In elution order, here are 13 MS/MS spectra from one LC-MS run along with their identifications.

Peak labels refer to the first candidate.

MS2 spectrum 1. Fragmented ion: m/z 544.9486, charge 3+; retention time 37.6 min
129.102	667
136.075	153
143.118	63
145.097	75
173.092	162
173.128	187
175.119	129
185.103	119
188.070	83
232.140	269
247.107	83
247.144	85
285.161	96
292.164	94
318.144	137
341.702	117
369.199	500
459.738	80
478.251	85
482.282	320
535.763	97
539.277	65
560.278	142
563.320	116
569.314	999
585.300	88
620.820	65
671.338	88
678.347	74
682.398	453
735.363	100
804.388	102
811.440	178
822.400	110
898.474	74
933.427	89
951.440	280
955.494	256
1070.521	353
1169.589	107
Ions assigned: 175.119 y_1, 232.140 y_2, 369.199 y_3, 185.103 y_3++, 482.282 y_4, 569.314 y_5, 285.161 y_5++, 682.398 y_6, 341.702 y_6++, 811.440 y_7, 898.474 y_8, 955.494 y_9, 478.251 y_9++, 1070.521 y_10, 535.763 y_10++, 1169.589 y_11, 585.300 y_11++, 620.820 y_12++, 671.338 y_13++, 292.164 b_2, 563.320 b_5, 678.347 b_6, 735.363 b_7, 822.400 b_8, 951.440 b_9, 804.388 b_8-H2O, 933.427 b_9-H2O, 539.277 precursor-NH3+++, 145.097 internal TA-CO, 173.092 internal TA, 136.075 imm(Y)
Candidates:
  KYTAVDGSELSLHGR (0.99)
Calculated mass: 1631.8267 Da; Precursor mass error: -1.7 ppm; Explained intensity: 79%

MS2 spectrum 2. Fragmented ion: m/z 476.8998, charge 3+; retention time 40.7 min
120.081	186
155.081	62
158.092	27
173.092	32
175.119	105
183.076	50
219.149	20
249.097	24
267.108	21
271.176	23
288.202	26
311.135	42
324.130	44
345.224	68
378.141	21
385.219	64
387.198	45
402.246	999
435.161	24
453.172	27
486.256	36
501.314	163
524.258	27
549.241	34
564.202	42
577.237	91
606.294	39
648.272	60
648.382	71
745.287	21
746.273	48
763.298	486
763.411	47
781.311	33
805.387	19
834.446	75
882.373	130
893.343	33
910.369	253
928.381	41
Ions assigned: 175.119 y_1, 288.202 y_2, 345.224 y_3, 402.246 y_4, 501.314 y_5, 648.382 y_6, 763.411 y_7, 834.446 y_8, 486.256 y_9++, 781.311 b_7, 928.381 b_8, 158.092 y_1-NH3, 271.176 y_2-NH3, 385.219 y_4-NH3, 606.294 y_11-NH3++, 183.076 b_2-H2O, 311.135 b_3-H2O, 577.237 b_5-H2O, 648.272 b_6-H2O, 763.298 b_7-H2O, 910.369 b_8-H2O, 173.092 a_2, 249.097 internal EH-H2O, 267.108 internal EH, 324.130 internal HAD, 453.172 internal EHAD, 120.081 imm(F)
Candidates:
  EAQEHADFVGGLR (0.99)
Calculated mass: 1427.6793 Da; Precursor mass error: -1.2 ppm; Explained intensity: 86%

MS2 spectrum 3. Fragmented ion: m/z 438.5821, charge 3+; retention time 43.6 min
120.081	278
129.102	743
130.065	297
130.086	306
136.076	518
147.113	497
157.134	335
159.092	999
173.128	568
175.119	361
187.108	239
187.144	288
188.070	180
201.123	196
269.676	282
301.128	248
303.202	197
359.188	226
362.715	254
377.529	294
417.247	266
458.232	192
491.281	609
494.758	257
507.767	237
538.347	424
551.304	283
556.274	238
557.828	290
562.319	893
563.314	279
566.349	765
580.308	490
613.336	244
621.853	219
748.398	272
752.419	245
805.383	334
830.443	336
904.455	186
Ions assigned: 147.113 y_1, 303.202 y_3, 491.281 y_5, 562.319 y_6, 748.398 y_7, 621.853 y_11++, 752.419 b_6, 129.102 y_1-H2O, 130.086 y_1-NH3, 613.336 y_11-NH3++, 159.092 imm(W)
Candidates:
  AQRPLWASTGVK (0.99)
Calculated mass: 1312.7252 Da; Precursor mass error: -0.5 ppm; Explained intensity: 36%

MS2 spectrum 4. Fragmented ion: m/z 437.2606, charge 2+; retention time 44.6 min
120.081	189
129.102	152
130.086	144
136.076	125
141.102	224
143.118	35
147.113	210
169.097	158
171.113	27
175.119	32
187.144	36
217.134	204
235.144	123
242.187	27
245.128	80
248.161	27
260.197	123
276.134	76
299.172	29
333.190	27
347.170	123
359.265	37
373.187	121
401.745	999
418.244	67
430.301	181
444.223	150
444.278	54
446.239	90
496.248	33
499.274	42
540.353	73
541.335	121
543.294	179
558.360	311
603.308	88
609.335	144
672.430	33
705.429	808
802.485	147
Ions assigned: 147.113 y_1, 260.197 y_2, 359.265 y_3, 430.301 y_4, 558.360 y_5, 705.429 y_6, 802.485 y_7, 401.745 y_7++, 169.097 b_2, 444.223 b_4, 129.102 y_1-H2O, 130.086 y_1-NH3, 242.187 y_2-H2O, 541.335 y_5-NH3, 141.102 a_2, 143.118 internal AV-CO, 171.113 internal AV, 217.134 internal PF-CO, 245.128 internal PF, 276.134 internal FQ, 299.172 internal QAV, 347.170 internal FQA, 373.187 internal PFQ, 446.239 internal FQAV, 543.294 internal PFQAV, 120.081 imm(F)
Candidates:
  APFQAVIK (0.90)
Calculated mass: 872.5120 Da; Precursor mass error: -6.1 ppm; Explained intensity: 85%

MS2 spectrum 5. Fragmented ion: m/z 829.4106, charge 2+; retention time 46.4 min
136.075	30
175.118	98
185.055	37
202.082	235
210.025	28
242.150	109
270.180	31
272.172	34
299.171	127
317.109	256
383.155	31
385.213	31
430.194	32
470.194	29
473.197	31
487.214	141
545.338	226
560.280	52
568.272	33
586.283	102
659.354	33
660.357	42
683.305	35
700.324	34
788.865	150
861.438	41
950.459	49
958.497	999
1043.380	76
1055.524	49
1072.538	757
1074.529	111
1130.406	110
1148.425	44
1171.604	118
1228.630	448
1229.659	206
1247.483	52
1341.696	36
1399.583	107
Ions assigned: 175.118 y_1, 545.338 y_5, 660.357 y_6, 861.438 y_8, 958.497 y_9, 1072.538 y_10, 1171.604 y_11, 1228.630 y_12, 1341.696 y_13, 202.082 b_2, 317.109 b_3, 430.194 b_4, 487.214 b_5, 586.283 b_6, 700.324 b_7, 1055.524 y_10-NH3, 185.055 b_2-NH3, 470.194 b_5-NH3, 568.272 b_6-H2O, 683.305 b_7-NH3, 270.180 internal LGV
Candidates:
  NSDLGVNPSNDGSIIR (0.99)
Calculated mass: 1656.8067 Da; Precursor mass error: -0.0 ppm; Explained intensity: 73%

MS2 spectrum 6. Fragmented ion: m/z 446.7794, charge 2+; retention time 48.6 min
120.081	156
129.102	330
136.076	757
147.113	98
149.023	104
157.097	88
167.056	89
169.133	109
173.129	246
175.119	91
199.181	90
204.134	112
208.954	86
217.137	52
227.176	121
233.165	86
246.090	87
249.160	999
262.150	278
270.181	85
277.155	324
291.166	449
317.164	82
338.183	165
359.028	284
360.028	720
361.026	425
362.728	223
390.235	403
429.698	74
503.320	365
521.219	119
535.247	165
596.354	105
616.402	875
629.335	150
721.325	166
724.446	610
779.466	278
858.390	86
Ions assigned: 147.113 y_1, 204.134 y_2, 291.166 y_3, 616.402 y_6, 779.466 y_7, 277.155 b_2, 390.235 b_3, 503.320 b_4, 129.102 y_1-H2O, 249.160 a_2, 199.181 internal II-CO, 227.176 internal II, 136.076 imm(Y)
Candidates:
  LYIIVSGK (0.99)
Calculated mass: 891.5430 Da; Precursor mass error: +1.4 ppm; Explained intensity: 51%

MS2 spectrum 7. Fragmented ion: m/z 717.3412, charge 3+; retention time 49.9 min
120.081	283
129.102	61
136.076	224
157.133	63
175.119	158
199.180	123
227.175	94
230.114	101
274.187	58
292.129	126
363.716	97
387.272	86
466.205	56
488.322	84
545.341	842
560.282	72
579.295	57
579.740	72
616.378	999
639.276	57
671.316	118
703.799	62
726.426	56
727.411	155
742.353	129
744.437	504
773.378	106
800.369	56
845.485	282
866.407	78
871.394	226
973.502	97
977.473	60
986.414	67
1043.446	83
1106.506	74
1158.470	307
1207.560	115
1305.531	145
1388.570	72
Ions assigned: 175.119 y_1, 274.187 y_2, 387.272 y_3, 488.322 y_4, 545.341 y_5, 616.378 y_6, 744.437 y_7, 845.485 y_8, 292.129 b_3, 671.316 b_6, 742.353 b_7, 871.394 b_8, 986.414 b_9, 1043.446 b_10, 1158.470 b_11, 579.740 b_11++, 1305.531 b_12, 703.799 b_13++, 726.426 y_7-H2O, 727.411 y_7-NH3, 363.716 y_7-H2O++, 800.369 y_15-NH3++, 1388.570 b_13-H2O, 230.114 internal TQ, 120.081 imm(F), 136.076 imm(Y)
Candidates:
  AGYIEHAEDGDFTQAGTLVR (0.99)
Calculated mass: 2149.0076 Da; Precursor mass error: -2.7 ppm; Explained intensity: 83%

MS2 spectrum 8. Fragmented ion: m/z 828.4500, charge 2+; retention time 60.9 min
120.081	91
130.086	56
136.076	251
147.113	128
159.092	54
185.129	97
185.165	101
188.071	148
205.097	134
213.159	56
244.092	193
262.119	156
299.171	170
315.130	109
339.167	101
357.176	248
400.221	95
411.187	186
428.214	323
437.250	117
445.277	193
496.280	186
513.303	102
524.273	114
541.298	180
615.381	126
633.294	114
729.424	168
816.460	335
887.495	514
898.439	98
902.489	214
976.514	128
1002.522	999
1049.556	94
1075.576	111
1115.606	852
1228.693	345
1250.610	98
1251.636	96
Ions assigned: 147.113 y_1, 445.277 y_5, 615.381 y_7, 729.424 y_8, 816.460 y_9, 887.495 y_10, 1002.522 y_11, 1115.606 y_12, 1228.693 y_13, 185.129 b_2, 299.171 b_3, 428.214 b_4, 541.298 b_5, 130.086 y_1-NH3, 400.221 y_9-NH3++, 411.187 b_4-NH3, 524.273 b_5-NH3, 513.303 a_5, 244.092 internal NE, 315.130 internal ANE, 339.167 internal NEL-H2O, 357.176 internal NEL
Candidates:
  LANELLDASNGLGAAVK (0.99)
Calculated mass: 1654.8890 Da; Precursor mass error: -2.1 ppm; Explained intensity: 72%

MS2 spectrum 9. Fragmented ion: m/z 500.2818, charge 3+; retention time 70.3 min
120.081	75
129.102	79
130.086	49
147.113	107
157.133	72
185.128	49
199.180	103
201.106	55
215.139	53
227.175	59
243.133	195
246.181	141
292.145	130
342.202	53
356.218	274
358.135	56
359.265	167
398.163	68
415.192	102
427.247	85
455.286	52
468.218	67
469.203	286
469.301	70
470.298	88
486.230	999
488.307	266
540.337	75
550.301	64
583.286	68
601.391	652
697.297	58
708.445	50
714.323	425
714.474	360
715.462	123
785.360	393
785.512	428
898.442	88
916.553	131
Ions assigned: 147.113 y_1, 246.181 y_2, 359.265 y_3, 488.307 y_4, 601.391 y_5, 714.474 y_6, 785.512 y_7, 916.553 y_8, 415.192 b_4, 486.230 b_5, 583.286 b_6, 292.145 b_6++, 714.323 b_7, 785.360 b_8, 898.442 b_9, 129.102 y_1-H2O, 130.086 y_1-NH3, 470.298 y_4-H2O, 398.163 b_4-NH3, 468.218 b_5-H2O, 469.203 b_5-NH3, 697.297 b_7-NH3, 157.133 internal AI-CO, 185.128 internal AI, 199.180 internal II-CO, 215.139 internal IE-CO, 227.175 internal II, 243.133 internal IE, 342.202 internal ELV, 356.218 internal IIE, 358.135 internal GDNA, 455.286 internal IELV, 469.301 internal IIEL
Candidates:
  KGDNAPMAIIELVK (0.99)
Calculated mass: 1497.8225 Da; Precursor mass error: +0.7 ppm; Explained intensity: 92%

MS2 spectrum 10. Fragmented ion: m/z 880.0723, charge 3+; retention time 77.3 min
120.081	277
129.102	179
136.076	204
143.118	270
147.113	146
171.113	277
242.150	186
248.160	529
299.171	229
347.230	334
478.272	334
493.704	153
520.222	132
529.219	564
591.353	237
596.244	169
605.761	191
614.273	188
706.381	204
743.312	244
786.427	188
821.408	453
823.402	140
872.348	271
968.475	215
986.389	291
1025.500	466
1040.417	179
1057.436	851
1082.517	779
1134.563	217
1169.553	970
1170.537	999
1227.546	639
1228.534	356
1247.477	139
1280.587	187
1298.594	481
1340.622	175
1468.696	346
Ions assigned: 147.113 y_1, 248.160 y_2, 347.230 y_3, 478.272 y_4, 591.353 y_5, 706.381 y_6, 821.408 y_7, 968.475 y_8, 1025.500 y_9, 1082.517 y_10, 1169.553 y_11, 1298.594 y_12, 1468.696 y_14, 596.244 b_5, 743.312 b_6, 872.348 b_7, 986.389 b_8, 493.704 b_8++, 1057.436 b_9, 529.219 b_9++, 1227.546 b_11, 614.273 b_11++, 1340.622 b_12, 129.102 y_1-H2O, 1280.587 y_12-H2O, 1040.417 b_9-NH3, 520.222 b_9-H2O++, 605.761 b_11-NH3++, 143.118 internal LG-CO, 171.113 internal LG, 242.150 internal ALG, 299.171 internal NAL, 120.081 imm(F)
Candidates:
  SHQQDFENALGLESGGFDDLMVTK (0.99)
Calculated mass: 2637.2017 Da; Precursor mass error: -2.5 ppm; Explained intensity: 83%

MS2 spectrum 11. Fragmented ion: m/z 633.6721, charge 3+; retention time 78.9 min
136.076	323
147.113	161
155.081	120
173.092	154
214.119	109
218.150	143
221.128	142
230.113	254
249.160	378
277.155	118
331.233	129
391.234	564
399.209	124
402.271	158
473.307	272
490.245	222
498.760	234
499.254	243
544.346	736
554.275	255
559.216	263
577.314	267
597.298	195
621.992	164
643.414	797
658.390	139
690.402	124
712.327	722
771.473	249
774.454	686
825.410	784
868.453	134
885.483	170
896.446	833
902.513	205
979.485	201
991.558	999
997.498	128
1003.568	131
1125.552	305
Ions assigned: 147.113 y_1, 218.150 y_2, 331.233 y_3, 402.271 y_4, 473.307 y_5, 544.346 y_6, 643.414 y_7, 774.454 y_8, 902.513 y_9, 1003.568 y_10, 597.298 b_5, 712.327 b_6, 825.410 b_7, 896.446 b_8, 997.498 b_9, 499.254 b_9++, 1125.552 b_10, 885.483 y_9-NH3, 979.485 b_9-H2O, 490.245 b_9-H2O++, 554.275 b_10-H2O++, 868.453 a_8, 155.081 internal AT-H2O, 173.092 internal AT, 214.119 internal AAA, 230.113 internal TQ
Candidates:
  DIRPDDLATQMVAAALAK (0.99)
Calculated mass: 1897.9931 Da; Precursor mass error: +0.7 ppm; Explained intensity: 67%

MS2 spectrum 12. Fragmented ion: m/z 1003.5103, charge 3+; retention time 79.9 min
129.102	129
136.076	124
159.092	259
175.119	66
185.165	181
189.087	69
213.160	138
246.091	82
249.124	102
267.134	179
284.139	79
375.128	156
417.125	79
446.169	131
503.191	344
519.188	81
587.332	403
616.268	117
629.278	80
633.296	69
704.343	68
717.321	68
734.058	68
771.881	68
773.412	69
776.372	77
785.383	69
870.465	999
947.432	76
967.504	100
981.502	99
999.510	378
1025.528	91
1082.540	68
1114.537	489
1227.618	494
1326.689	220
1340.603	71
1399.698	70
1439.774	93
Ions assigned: 175.119 y_1, 587.332 y_5, 773.412 y_6, 870.465 y_7, 999.510 y_8, 1114.537 y_9, 1227.618 y_10, 1326.689 y_11, 1439.774 y_12, 213.160 b_2, 629.278 b_6, 967.504 b_9, 785.383 b_16++, 981.502 y_8-H2O, 776.372 b_16-H2O++, 185.165 a_2, 284.139 internal PW, 417.125 internal DDDA, 136.076 imm(Y), 159.092 imm(W)
Candidates:
  IVDDDAKPLGPGGNGYLVLDEPWPAMLR (0.90)
Calculated mass: 3007.5113 Da; Precursor mass error: -0.8 ppm; Explained intensity: 68%

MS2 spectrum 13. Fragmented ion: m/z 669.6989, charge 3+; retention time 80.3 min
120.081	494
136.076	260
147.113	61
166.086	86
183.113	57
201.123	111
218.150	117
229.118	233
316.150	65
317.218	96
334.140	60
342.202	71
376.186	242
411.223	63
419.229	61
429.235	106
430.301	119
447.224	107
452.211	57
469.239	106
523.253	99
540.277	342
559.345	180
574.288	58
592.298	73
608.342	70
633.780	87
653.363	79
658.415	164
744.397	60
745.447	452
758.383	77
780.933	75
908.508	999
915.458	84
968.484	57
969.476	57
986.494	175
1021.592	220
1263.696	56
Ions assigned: 147.113 y_1, 218.150 y_2, 317.218 y_3, 430.301 y_4, 559.345 y_5, 658.415 y_6, 745.447 y_7, 908.508 y_8, 1021.592 y_9, 1263.696 y_12, 780.933 y_15++, 229.118 b_2, 376.186 b_3, 447.224 b_4, 744.397 b_7, 915.458 b_9, 986.494 b_10, 968.484 b_10-H2O, 969.476 b_10-NH3, 201.123 a_2, 419.229 a_4, 316.150 internal SVE, 334.140 internal DFA, 342.202 internal VEL, 429.235 internal SVEL, 469.239 internal PSLGN, 540.277 internal PSLGNA, 120.081 imm(F), 136.076 imm(Y)
Candidates:
  LDFAPSLGNAIYSVELVAK (0.99)
Calculated mass: 2006.0724 Da; Precursor mass error: +1.2 ppm; Explained intensity: 87%

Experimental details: The proteins were cleaved with trypsin. Fragmentation was carried out by HCD, with Q Exactive as the instrument.